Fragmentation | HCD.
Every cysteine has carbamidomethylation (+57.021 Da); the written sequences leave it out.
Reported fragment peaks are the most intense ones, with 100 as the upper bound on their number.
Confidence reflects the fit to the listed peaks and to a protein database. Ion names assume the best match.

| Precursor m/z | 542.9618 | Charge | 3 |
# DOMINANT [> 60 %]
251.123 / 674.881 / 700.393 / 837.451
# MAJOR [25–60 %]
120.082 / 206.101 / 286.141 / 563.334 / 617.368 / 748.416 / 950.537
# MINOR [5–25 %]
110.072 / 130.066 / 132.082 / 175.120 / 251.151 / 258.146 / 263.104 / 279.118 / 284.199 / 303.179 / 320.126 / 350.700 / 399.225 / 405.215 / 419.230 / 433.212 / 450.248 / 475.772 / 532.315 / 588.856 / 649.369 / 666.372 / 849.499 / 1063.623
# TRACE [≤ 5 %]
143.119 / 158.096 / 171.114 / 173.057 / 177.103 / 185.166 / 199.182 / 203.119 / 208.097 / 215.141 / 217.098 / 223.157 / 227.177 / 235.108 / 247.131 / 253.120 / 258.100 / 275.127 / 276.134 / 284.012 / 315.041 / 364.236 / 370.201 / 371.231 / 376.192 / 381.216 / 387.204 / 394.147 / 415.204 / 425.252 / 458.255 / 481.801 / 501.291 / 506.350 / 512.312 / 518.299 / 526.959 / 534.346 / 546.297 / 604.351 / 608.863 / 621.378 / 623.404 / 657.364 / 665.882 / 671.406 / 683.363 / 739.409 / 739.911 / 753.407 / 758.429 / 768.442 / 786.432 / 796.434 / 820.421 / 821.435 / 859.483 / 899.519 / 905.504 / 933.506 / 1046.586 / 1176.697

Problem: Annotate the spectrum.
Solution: 110.072 imm(H) | 120.082 imm(F) | 143.119 internal GL-28 | 171.114 internal GL | 173.057 internal DG | 175.120 y1 | 199.182 internal LI-28 | 223.157 internal LH-28 | 227.177 internal LI | 235.108 internal FD-28 | 247.131 internal HH-28 | 251.123 a2 | 251.151 internal LH | 263.104 internal FD | 275.127 internal HH | 276.134 internal FQ | 279.118 b2 | 284.199 internal GLI | 286.141 internal DGL | 303.179 y2 | 320.126 internal FDG | 350.700 y5^2 | 364.236 internal ILH | 394.147 b3 | 399.225 internal DGLI | 419.230 y6^2 | 433.212 internal FDGL | 450.248 y3 | 475.772 y7^2 | 532.315 y8^2 | 563.334 y4 | 588.856 y9^2 | 617.368 y10^2 | 665.882 y11-18^2 | 666.372 y11-17^2 | 674.881 y11^2 | 683.363 y5-17 | 700.393 y5 | 739.409 y12-18^2 | 739.911 y12-18^2 iso1 | 748.416 y12^2 | 820.421 y6-17 | 837.451 y6 | 933.506 y7-17 | 950.537 y7 | 1046.586 y8-17 | 1063.623 y8 | 1176.697 y9

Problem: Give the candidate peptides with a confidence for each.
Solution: MFDGLILHHLFQR
Probability correct: 0.99
Runners-up: none close